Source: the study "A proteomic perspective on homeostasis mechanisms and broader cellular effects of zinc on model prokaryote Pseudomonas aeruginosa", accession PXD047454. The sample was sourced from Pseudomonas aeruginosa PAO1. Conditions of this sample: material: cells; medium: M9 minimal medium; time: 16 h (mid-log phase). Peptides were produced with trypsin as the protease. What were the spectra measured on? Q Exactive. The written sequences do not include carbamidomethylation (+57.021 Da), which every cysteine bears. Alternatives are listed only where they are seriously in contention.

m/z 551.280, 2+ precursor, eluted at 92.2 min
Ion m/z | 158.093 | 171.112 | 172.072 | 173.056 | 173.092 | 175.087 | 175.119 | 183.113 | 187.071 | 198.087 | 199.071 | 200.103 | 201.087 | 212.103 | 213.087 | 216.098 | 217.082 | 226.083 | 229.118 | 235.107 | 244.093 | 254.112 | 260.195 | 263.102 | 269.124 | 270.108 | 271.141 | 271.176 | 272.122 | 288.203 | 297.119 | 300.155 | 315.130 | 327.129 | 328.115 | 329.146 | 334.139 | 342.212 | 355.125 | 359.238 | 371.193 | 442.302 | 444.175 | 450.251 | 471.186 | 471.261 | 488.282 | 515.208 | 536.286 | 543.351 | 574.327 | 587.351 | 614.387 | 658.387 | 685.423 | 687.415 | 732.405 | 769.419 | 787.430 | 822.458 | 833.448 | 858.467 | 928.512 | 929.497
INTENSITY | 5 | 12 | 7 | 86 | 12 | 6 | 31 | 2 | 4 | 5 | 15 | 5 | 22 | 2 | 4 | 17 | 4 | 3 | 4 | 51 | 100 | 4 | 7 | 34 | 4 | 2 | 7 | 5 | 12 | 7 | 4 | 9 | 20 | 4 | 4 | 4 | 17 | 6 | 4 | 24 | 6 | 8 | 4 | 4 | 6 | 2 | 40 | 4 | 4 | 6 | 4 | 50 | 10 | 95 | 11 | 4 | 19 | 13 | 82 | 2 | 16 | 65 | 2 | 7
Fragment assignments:
175.119  y1
288.203  y2
359.238  y3
488.282  y4
587.351  y5
658.387  y6
787.430  y7
858.467  y8
929.497  y9
173.056  b2
244.093  b3
315.130  b4
444.175  b5
515.208  b6
158.093  y1-NH3
271.176  y2-NH3
342.212  y3-NH3
769.419  y7-H2O
226.083  b3-H2O
297.119  b4-H2O
216.098  a3
171.112  AV internal
173.092  AE-CO internal
200.103  GAA internal
201.087  AE internal
229.118  VE internal
254.112  AAE-H2O internal
272.122  AAE internal
300.155  EAV internal
329.146  GAAE internal
371.193  AEAV internal
ID: DGAAEAVEALR (prob. 0.99)
PTMs: none
Formula: C45H76N14O18
Intensity explained: 73%
Bond coverage: 9 of 10
Protein match: P-type Cu(2+) transporter (PA3920, Q9HX93)
Location: 620-630
Neutral mass: 1100.545 Da
Order not fixed by the main ion series: D1-G2